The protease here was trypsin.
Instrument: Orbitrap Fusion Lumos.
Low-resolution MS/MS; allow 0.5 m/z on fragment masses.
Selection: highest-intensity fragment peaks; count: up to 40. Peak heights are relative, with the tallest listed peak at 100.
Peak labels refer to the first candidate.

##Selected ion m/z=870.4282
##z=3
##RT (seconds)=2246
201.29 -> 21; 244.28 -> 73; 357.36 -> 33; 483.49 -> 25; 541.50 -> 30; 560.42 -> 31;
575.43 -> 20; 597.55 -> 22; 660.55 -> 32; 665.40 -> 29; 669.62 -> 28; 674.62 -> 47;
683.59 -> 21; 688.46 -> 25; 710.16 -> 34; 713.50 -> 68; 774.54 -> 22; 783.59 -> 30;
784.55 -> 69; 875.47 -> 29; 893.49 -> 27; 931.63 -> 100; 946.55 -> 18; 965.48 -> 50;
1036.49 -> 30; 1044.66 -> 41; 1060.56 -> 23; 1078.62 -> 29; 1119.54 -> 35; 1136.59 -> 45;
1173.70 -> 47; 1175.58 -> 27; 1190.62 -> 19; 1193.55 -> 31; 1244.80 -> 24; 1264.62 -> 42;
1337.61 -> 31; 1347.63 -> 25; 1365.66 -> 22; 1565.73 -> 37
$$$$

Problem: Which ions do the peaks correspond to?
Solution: 931.63 y9, 244.28 y2, 784.55 y8, 713.50 y7, 674.62 b14-H2O 2+, 1173.70 y11, 1264.62 b13, 1044.66 y10, 1565.73 b16, 710.16 b15-H2O 2+, 357.36 y3, 1193.55 b12, 541.50 y5, 783.59 b16 2+, 1078.62 b11, 875.47 b8-H2O, 893.49 b8, 1175.58 b12-H2O, 1347.63 b14-H2O, 1244.80 y12, 1060.56 b11-H2O, 1365.66 b14, 774.54 b16-H2O 2+, 597.55 b12 2+, 201.29 a2, 683.59 b14 2+

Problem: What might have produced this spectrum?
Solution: EVPDHESVGGADATAELFAGDALLPK, near certain, 99%

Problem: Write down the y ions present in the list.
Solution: y2, y3, y5, y7, y8, y9, y10, y11 and y12.